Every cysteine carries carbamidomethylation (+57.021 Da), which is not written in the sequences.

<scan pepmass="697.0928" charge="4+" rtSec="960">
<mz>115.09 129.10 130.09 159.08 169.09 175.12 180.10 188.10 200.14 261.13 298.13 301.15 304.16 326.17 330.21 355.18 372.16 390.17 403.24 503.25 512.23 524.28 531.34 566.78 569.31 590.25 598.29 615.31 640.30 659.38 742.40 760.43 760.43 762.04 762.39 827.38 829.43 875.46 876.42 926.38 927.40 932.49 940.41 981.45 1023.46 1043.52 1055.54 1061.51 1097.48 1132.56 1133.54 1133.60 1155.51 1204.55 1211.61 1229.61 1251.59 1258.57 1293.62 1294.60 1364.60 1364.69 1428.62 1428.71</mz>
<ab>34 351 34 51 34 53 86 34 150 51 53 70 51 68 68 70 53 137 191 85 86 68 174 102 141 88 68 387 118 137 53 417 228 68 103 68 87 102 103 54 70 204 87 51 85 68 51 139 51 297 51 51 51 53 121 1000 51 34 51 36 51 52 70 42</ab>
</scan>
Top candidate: LM[Oxidation]ELHGEGGTSSAAAKPAEGDTGAKVER - 99%
Monoisotopic mass: 2784.3348 Da
Mass error: +2.6 ppm
Bonds covered: 17 of 27
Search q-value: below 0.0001
Stretches of unproven order: L1-M2, G6-G9, T10-S11, G23-K25, V26-E27
Annotation: {"y1": 175.12, "y3": 403.24, "y6": 659.38, "y7": 760.43, "y8": 875.46, "y9": 932.49, "y10": 1061.51, "y11": 1132.56, "y11^2": 566.78, "y12": 1229.61, "y12^2": 615.31, "y16^3": 524.28, "y17^2": 829.43, "b2": 261.13, "b3": 390.17, "b4": 503.25, "b5": 640.30, "b9": 940.41, "b15": 1428.62, "y10-18": 1043.52, "y12-18": 1211.61, "y24-17^2": 1133.54, "b3-64": 326.17, "b3-18": 372.16, "b9-64": 876.42, "b10-18": 1023.46, "b10-18^2": 512.23, "GT internal": 159.08, "AK internal": 200.14, "SAAA internal": 301.15}

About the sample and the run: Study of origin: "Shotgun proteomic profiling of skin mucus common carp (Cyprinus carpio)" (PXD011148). The sample was obtained from Cyprinus carpio. Experimental condition: material: skin mucus; treatment: Ichthyophthirius multifiliis exposure by cohabitation; time: 9 days post-exposure; group: exposed 9 days. The proteins were cleaved with trypsin. Recorded on TripleTOF 5600.